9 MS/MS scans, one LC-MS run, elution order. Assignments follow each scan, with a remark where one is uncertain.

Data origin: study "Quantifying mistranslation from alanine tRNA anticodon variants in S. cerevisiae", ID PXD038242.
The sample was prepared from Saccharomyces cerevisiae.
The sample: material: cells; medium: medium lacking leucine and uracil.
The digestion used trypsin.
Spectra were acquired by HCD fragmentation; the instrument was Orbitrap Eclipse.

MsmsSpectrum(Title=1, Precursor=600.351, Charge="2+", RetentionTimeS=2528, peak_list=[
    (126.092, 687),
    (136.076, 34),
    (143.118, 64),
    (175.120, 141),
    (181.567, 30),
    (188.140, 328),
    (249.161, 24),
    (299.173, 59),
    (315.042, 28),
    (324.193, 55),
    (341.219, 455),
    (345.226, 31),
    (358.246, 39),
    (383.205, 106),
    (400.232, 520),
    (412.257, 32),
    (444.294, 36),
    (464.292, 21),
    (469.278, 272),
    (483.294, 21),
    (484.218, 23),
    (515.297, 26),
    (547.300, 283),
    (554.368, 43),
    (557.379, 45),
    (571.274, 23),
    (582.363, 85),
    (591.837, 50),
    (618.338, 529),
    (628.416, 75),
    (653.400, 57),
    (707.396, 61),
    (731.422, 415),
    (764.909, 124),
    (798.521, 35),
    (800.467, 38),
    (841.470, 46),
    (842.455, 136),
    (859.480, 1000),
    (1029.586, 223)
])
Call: K[+42.0106]K[+42.0106]QIAFPQR - fairly high, 90%
Modifications: acetylation on K1 and acetylation on K2
Formula: C55H90N16O14
Calculated monoisotopic mass: 1198.6822 Da
Protein: Large ribosomal subunit protein uL29A (RPL35A, P0CX84)
Order not shown by the fragments: P7-Q8
Peak annotations: K(ac)-NH3 immonium at 126.092, a1 at 143.118, y1 at 175.120, int(K[+42.0106]Q) at 299.173, b2-NH3 at 324.193, b2 at 341.219, y3-NH3 at 383.205, y3 at 400.232, int(K[+42.0106]QI) at 412.257, b3 at 469.278, int(K[+42.0106]QIA) at 483.294, y8++ at 515.297, y4 at 547.300, a4 at 554.368, b4 at 582.363, precursor-NH3++ at 591.837, y5 at 618.338, b5 at 653.400, y6 at 731.422, b6 at 800.467, y7-NH3 at 842.455, y7 at 859.480, y8 at 1029.586

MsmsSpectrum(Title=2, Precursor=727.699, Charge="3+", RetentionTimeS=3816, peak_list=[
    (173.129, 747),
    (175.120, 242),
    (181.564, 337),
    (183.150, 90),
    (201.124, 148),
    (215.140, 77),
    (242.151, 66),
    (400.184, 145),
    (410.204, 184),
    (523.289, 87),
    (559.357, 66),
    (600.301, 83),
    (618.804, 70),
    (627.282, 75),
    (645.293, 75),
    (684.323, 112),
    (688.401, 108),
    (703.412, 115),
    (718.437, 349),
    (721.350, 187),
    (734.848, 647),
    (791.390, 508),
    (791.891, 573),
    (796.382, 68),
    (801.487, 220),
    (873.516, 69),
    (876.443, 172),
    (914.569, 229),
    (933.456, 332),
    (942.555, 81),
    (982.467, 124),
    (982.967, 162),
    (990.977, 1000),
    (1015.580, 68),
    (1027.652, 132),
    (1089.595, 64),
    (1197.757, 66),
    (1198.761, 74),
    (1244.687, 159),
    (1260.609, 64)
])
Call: TVDNK[+42.0106]ITMFRPDMNMK[+42.0106]R - fairly high, 90%
Modifications: acetylation on K5 and acetylation on K16
Formula: C92H153N27O28S3
Calculated monoisotopic mass: 2180.0541 Da
Protein: Branched-chain-amino-acid aminotransferase, cytosolic (BAT2, P47176)
Order not shown by the fragments: T1-V2, F9-D12, N14-K16
Peak annotations: a2 at 173.129, y1 at 175.120, b2 at 201.124, int(IT) at 215.140, int(DNK[+42.0106]) at 400.184, b5 at 600.301, y9++ at 618.804, y10++ at 684.323, y5 at 721.350, y11++ at 734.848, y12++ at 791.390, y12++ 13C at 791.891, b13++ at 796.382, y13++ at 876.443, y14++ at 933.456, y15-NH3++ at 982.467, y15-NH3++ 13C at 982.967, y15++ at 990.977

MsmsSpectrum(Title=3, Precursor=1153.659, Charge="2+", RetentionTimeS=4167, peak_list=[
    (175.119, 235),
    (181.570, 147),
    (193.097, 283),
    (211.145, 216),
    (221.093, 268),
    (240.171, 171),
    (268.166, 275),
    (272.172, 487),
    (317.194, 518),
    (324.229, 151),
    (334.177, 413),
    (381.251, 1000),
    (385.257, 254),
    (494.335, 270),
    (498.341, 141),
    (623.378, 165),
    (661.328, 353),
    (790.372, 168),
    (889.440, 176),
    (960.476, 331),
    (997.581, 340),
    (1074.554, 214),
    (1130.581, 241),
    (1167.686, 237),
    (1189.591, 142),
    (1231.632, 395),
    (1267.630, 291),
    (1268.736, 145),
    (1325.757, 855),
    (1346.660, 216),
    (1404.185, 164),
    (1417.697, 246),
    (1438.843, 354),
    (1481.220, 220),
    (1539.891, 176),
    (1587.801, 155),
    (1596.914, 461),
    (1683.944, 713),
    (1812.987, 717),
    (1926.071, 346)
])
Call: K[+42.0106]PLLESGTLGTK[+42.0106]GNTQVIIPR - fairly high, 90%
Modifications: acetylation on K1 and acetylation on K12
Formula: C102H176N28O32
Calculated monoisotopic mass: 2305.3005 Da
Protein: Ubiquitin-activating enzyme E1 1 (UBA1, P22515)
Order not shown by the fragments: K1-P2, G13-V17
Peak annotations: y1 at 175.119, int(PL) at 211.145, a2 at 240.171, b2 at 268.166, y2 at 272.172, int(PLL) at 324.229, b3 at 381.251, y3 at 385.257, b4 at 494.335, y4 at 498.341, b5 at 623.378, y9 at 997.581, y10 at 1167.686, y11 at 1268.736, y12 at 1325.757, y13 at 1438.843, y14 at 1539.891, y15 at 1596.914, y16 at 1683.944, y17 at 1812.987, y18 at 1926.071

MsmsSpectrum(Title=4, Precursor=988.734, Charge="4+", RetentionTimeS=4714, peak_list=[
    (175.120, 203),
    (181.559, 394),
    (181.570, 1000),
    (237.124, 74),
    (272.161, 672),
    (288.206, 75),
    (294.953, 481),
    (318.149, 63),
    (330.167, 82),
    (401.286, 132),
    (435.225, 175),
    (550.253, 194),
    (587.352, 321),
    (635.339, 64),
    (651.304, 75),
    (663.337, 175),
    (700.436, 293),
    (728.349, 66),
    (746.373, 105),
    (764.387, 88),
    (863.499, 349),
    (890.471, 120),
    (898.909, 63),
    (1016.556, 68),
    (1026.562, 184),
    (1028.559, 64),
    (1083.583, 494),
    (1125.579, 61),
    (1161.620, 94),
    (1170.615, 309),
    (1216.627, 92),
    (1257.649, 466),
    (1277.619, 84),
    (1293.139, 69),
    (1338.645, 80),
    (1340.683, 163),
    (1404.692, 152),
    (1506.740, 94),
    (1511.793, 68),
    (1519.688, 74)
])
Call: TK[+42.0106]YDITIDEESPRPGQQTFEK[+42.0106]M[+15.9949]SSGYYLGEILR - fairly high, 85%
Modifications: acetylation on K2, acetylation on K21 and oxidation on M22
Formula: C174H267N43O60S
Calculated monoisotopic mass: 3950.8884 Da
Protein: Hexokinase-2 (HXK2, P04807)
Order not shown by the fragments: T1-K2, I7-K21, G29-E30
Peak annotations: y1 at 175.120, b2 at 272.161, y2 at 288.206, int(K[+42.0106]M[+15.9949]) at 318.149, int(DIT) at 330.167, y3 at 401.286, b3 at 435.225, b4 at 550.253, y5 at 587.352, a5 at 635.339, b5 at 663.337, y6 at 700.436, b6-H2O at 746.373, b6 at 764.387, y7 at 863.499, y8 at 1026.562, y9 at 1083.583, y10 at 1170.615, y11 at 1257.649, y12-CH4SO at 1340.683, y12 at 1404.692

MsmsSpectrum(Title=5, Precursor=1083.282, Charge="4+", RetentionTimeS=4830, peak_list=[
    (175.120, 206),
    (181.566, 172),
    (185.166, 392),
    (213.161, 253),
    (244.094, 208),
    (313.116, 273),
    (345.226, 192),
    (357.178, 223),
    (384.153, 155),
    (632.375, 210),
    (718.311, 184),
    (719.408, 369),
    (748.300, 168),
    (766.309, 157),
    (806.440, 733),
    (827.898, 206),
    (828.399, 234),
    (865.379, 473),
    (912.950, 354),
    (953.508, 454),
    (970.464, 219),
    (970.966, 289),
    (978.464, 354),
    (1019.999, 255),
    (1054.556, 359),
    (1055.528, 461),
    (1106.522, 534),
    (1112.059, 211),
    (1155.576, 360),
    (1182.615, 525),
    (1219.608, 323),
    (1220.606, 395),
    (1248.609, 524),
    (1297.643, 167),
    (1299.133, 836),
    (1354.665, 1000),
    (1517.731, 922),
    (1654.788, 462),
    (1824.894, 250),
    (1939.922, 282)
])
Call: IVTEDC[+57.0215]FLQIDQSAITGESLAVDK[+42.0106]HYGDQTFSSSTVK[+42.0106]R - fairly high, 90%
Modifications: carbamidomethylation on C6, acetylation on K24 and acetylation on K37
Formula: C187H293N49O67S
Calculated monoisotopic mass: 4329.0747 Da
Protein: Plasma membrane ATPase 1 (PMA1, P05030)
Order not shown by the fragments: I1-V2, T3-C6, D11-I15, G17-E18, S34-V36
Peak annotations: y1 at 175.120, a2 at 185.166, b2 at 213.161, int(DQ) at 244.094, y2 at 345.226, int(QID) at 357.178, y5 at 632.375, b6 at 718.311, y6 at 719.408, y7 at 806.440, y14++ at 827.898, y14++ 13C at 828.399, b7 at 865.379, y15++ at 912.950, y8 at 953.508, y16++ at 970.464, y16++ 13C at 970.966, b8 at 978.464, y17++ at 1019.999, y9 at 1054.556, y18++ at 1055.528, b9 at 1106.522, y19++ at 1112.059, y20++ at 1155.576, y10 at 1182.615, b10 at 1219.608, b10 13C at 1220.606, y22++ at 1248.609, y11 at 1297.643, y23++ at 1299.133, y12 at 1354.665, y13 at 1517.731, y14 at 1654.788, y15 at 1824.894, y16 at 1939.922

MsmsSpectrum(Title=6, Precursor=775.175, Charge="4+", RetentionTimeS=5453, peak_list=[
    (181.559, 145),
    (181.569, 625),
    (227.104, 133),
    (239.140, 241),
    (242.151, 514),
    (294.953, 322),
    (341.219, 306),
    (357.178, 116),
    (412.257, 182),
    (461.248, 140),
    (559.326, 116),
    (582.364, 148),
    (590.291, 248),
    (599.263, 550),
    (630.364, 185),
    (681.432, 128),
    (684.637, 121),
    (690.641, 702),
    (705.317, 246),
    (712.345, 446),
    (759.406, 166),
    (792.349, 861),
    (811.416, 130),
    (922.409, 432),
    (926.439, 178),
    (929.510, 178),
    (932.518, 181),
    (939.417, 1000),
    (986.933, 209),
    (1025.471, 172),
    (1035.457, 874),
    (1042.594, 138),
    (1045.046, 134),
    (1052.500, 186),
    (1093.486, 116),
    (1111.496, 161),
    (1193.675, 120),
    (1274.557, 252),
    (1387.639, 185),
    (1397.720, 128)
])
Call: K[+42.0106]AGLLGVESIELTPHIISK[+42.0106]TDVLYC[+57.0215]TR - low, 40%
Peak annotations: b2 at 242.151, b7++ at 341.219, b4 at 412.257, b6 at 582.364, y4 at 599.263, b7 at 681.432, y5 at 712.345, y6 at 811.416, y7 at 926.439, b22++ at 1193.675, y11 at 1397.720

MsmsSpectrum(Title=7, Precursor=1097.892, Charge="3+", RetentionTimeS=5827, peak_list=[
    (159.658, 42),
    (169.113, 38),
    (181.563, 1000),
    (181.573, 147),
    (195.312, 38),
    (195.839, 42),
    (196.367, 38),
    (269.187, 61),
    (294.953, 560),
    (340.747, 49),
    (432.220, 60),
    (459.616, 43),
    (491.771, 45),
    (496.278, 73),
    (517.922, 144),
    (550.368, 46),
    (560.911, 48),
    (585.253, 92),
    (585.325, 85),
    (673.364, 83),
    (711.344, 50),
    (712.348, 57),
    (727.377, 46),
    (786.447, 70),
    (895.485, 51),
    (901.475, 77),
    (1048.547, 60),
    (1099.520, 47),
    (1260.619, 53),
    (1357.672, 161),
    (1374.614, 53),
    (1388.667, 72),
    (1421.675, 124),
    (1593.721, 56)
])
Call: [+42.0106]-GLLTSGAQSLVSKPVSEGDPEM[+15.9949]FDILQQER isolated at M+2 - medium, 70%; or GLLTSGAQSLVSK[+42.0106]PVSEGDPEM[+15.9949]FDILQQER isolated at M+2 - very low, 20%
Protein: Serine hydroxymethyltransferase, mitochondrial (SHM1, P37292)
Peak annotations for the first candidate: y3 at 432.220, b5-H2O at 496.278, int(PVSEGD) at 585.253, y5 at 673.364, y11++ at 711.344, y6 at 786.447, y7 at 901.475, y8 at 1048.547, y22++ at 1260.619, y11-CH4SO at 1357.672, y25++ at 1388.667, y11 at 1421.675, y13 at 1593.721

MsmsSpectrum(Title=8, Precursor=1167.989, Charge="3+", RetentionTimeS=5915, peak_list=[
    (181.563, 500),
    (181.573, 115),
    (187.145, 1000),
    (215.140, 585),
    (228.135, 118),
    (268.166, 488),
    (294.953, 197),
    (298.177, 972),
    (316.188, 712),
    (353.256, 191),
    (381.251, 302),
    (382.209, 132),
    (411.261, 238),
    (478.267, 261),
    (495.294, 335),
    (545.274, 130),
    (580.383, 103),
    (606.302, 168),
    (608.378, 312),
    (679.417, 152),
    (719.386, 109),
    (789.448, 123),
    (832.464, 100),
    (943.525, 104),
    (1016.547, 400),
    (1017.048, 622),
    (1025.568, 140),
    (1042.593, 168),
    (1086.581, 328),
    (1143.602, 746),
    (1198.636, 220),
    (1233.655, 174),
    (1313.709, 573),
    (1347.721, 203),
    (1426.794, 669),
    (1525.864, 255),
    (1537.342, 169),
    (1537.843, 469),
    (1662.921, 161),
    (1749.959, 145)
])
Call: TITLPGLINIATYVPNASHVIK[+42.0106]GPAELK[+42.0106]ETTR - low, 40%
Peak annotations: a2 at 187.145, b2 at 215.140, int(IN) at 228.135, int(LPG) at 268.166, b3-H2O at 298.177, b3 at 316.188, int(LPGL) at 381.251, int(VPNA) at 382.209, b4-H2O at 411.261, int(PGLIN) at 495.294, int(PNASHV) at 606.302, int(PGLINI) at 608.378, y6 at 789.448, y18++ at 1016.547, y18++ 13C at 1017.048, y9 at 1086.581, y10 at 1143.602, y22++ at 1233.655, y11 at 1313.709, y12 at 1426.794, y13 at 1525.864, y28++ at 1537.342, y28++ 13C at 1537.843, y14 at 1662.921, y15 at 1749.959

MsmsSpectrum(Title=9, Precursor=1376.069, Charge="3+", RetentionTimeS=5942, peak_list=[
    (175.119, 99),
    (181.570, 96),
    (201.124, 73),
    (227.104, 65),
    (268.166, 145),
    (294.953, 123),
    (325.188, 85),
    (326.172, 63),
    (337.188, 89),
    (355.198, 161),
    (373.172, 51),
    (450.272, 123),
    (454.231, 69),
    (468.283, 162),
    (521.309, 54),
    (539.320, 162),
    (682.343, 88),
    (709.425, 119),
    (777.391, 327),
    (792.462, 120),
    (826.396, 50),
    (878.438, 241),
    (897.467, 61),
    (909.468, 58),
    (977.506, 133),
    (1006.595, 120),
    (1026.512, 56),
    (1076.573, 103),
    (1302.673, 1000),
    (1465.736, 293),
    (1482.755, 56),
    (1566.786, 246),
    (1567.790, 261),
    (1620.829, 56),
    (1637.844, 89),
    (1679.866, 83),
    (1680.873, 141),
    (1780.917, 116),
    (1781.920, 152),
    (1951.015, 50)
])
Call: TVISGDPNLELDQVGVPK[+42.0106]SIAK[+42.0106]TLTYPEVVTPYNIDR - low, 40%
Peak annotations: y1 at 175.119, b2 at 201.124, int(PE) at 227.104, int(PK[+42.0106]) at 268.166, int(PNL) at 325.188, int(PEV) at 326.172, int(PK[+42.0106]S-H2O) at 337.188, int(PK[+42.0106]S) at 355.198, int(ISGD) at 373.172, int(PNLE) at 454.231, int(PK[+42.0106]SI) at 468.283, int(PK[+42.0106]SIA) at 539.320, int(PNLELD) at 682.343, int(PK[+42.0106]SIAK[+42.0106]) at 709.425, y6 at 777.391, y7 at 878.438, b9 at 897.467, y8 at 977.506, b10 at 1026.512, y9 at 1076.573, y11 at 1302.673, y12 at 1465.736, y13 at 1566.786, y13 13C at 1567.790, b16-NH3 at 1620.829, b16 at 1637.844, y14 at 1679.866, y14 13C at 1680.873, y15 at 1780.917, y15 13C at 1781.920, y16 at 1951.015